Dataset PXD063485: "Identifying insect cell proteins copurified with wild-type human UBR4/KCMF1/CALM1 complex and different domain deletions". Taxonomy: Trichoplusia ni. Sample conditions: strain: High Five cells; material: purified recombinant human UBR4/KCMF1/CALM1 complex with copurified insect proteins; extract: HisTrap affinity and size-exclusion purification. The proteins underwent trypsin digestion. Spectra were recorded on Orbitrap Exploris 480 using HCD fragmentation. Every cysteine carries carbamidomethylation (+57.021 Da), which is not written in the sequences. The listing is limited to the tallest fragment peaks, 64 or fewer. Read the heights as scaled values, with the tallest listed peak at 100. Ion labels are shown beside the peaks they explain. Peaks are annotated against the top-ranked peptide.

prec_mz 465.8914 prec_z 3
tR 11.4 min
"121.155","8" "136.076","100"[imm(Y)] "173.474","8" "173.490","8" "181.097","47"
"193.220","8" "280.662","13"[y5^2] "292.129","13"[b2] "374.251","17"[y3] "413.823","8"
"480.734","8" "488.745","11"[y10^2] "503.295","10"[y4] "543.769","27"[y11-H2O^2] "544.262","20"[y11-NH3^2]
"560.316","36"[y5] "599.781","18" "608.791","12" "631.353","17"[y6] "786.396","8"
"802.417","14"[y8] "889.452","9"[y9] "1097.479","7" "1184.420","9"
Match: YQQSSGNAGEARK
Probability correct: 0.99
Also possible: -
PTMs: none | Elemental formula: C56H90N20O22 | Calculated monoisotopic mass: 1394.6539 Da | Protein's organism: Trichoplusia ni | Neutral mass: 1394.652 Da | Stretches of unproven order: Y1-Q2, G6-N7, A11-K13